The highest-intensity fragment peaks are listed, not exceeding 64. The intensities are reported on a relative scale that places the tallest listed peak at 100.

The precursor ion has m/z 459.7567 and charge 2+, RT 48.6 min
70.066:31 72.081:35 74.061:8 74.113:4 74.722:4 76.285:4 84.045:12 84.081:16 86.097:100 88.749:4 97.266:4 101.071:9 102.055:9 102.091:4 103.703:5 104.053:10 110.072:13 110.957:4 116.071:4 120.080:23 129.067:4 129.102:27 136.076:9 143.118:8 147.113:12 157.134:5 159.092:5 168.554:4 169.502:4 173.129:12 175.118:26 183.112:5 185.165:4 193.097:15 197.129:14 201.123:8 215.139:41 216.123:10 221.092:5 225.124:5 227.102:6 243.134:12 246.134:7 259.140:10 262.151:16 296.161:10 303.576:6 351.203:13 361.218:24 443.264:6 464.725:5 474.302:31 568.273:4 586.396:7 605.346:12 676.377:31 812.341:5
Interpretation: EIAMLVSR
Posterior probability: 0.99
Modified residues: none
Molecular formula: C39H71N11O12S
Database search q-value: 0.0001
Protein: GDH/6PGL endoplasmic bifunctional protein (SPSB1, A0AAA9SPV0)
Position in protein: 766-773
Observed mass: 917.499 Da
Ion assignments: 175.118 y1 +R, 262.151 y2 +S, 361.218 y3 +V, 474.302 y4 +L, 605.346 y5 +M, 676.377 y6 +A, 243.134 b2 +EI, 225.124 b2-H2O, 296.161 b3-H2O, 102.055 a1, 215.139 a2, 72.081 Imm-V, 84.045 Imm-E-H2O, 86.097 Imm-L/I, 104.053 Imm-M

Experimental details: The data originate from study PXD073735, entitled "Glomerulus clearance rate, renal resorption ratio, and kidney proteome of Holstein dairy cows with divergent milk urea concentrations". Species of origin: Bos taurus. Conditions of this sample: strain: German Holstein; material: kidney cortex and medulla; medium: total mixed ration, 15% crude protein. Protease: trypsin. The peptides were measured on Q Exactive HF.